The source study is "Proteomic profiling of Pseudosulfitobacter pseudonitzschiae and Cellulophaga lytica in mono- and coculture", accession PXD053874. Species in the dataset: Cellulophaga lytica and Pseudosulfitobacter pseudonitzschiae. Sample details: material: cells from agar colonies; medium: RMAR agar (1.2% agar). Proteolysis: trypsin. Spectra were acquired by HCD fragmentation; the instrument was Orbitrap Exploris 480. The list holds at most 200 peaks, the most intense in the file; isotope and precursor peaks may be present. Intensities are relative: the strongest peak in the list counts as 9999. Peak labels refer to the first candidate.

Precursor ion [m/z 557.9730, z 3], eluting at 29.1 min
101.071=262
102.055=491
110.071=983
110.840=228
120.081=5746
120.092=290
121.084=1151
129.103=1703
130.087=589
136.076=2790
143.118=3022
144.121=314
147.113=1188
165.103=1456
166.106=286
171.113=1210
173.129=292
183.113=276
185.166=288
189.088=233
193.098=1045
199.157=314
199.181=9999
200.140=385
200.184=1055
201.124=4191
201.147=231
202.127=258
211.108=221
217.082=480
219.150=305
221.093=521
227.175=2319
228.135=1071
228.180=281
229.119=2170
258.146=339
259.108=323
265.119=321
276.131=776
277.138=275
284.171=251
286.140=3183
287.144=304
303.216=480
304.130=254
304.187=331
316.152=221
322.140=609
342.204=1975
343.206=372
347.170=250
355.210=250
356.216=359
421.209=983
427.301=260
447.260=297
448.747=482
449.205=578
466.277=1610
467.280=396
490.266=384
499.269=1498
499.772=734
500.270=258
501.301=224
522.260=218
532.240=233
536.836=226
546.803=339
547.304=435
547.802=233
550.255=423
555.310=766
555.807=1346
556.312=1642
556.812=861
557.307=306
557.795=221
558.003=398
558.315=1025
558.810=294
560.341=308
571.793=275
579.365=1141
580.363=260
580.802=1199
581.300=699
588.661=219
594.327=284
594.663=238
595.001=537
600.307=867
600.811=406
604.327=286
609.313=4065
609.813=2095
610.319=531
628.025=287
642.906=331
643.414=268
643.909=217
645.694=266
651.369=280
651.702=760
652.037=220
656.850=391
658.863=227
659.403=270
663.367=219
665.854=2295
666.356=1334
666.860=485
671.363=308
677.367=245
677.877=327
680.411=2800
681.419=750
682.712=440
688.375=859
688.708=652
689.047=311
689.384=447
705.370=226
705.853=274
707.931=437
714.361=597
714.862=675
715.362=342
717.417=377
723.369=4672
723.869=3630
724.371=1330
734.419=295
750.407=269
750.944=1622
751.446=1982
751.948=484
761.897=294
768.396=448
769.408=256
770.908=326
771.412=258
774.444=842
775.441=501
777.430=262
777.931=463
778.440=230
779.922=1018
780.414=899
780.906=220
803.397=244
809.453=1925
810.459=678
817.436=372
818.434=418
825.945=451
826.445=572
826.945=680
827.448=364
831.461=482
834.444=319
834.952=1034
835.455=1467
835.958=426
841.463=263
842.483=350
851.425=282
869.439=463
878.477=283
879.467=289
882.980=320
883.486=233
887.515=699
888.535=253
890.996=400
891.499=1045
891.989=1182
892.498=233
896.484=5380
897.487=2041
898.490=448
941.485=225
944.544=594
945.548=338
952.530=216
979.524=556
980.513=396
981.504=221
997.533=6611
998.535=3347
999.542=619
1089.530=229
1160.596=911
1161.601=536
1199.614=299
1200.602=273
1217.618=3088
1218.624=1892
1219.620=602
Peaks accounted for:
102.055 → imm. E
129.103 → y1-H2O
130.087 → y1-NH3
136.076 → imm. Y
147.113 → y1
189.088 → int TS
193.098 → int GY-CO
199.181 → a2
200.184 → a2 isotope
201.124 → int ID-CO
202.127 → int ID-CO isotope
217.082 → int SE
221.093 → int GY
227.175 → b2
228.180 → b2 isotope
229.119 → int ID
265.119 → int YT
286.140 → int DLG
287.144 → int DLG isotope
303.216 → y2
304.130 → int GYT-H2O
322.140 → int GYT
342.204 → b3
343.206 → b3 isotope
448.747 → y7(2+)
449.205 → int DLGY
466.277 → y3
467.280 → y3 isotope
490.266 → y8-H2O(2+)
499.269 → y8(2+)
499.772 → y8(2+) isotope
500.270 → y8(2+) 2nd isotope
571.793 → y9-H2O(2+)
579.365 → y4
580.802 → y9(2+)
581.300 → y9(2+) isotope
600.307 → y10-H2O(2+)
600.811 → y10-H2O(2+) isotope
609.313 → y10(2+)
609.813 → y10(2+) isotope
610.319 → y10(2+) 2nd isotope
656.850 → y11-H2O(2+)
665.854 → y11(2+)
666.356 → y11(2+) isotope
666.860 → y11(2+) 2nd isotope
680.411 → y5
681.419 → y5 isotope
714.361 → y12-H2O(2+)
714.862 → y12-NH3(2+)
715.362 → y12-NH3(2+) isotope
723.369 → y12(2+)
723.869 → y12(2+) isotope
724.371 → y12(2+) 2nd isotope
770.908 → y13-H2O(2+)
771.412 → y13-H2O(2+) isotope
809.453 → y6
810.459 → y6 isotope
878.477 → y7-H2O
879.467 → y7-NH3
896.484 → y7
897.487 → y7 isotope
898.490 → y7 2nd isotope
979.524 → y8-H2O
980.513 → y8-NH3
997.533 → y8
998.535 → y8 isotope
999.542 → y8 2nd isotope
1160.596 → y9
1161.601 → y9 isotope
1199.614 → y10-H2O
1200.602 → y10-NH3
1217.618 → y10
1218.624 → y10 isotope
1219.620 → y10 2nd isotope
Match: LIDLGYTSETIYRK
Probability correct: 99%
Other possibilities: nothing close
Chemical formula: C76H122N18O24
Theoretical neutral mass: 1670.8879 Da
Precursor error: +5.5 ppm
Explained intensity: 61%
Bonds covered: 12 of 13
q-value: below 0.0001
Protein's organism: Cellulophaga lytica
Stretches of unproven order: none
Looks chimeric with: AVLNLGLEASK, 2+, precursor 557.83. Ions: b2 171.113, y6 604.327, y7 717.417, y8 831.461, y9 944.544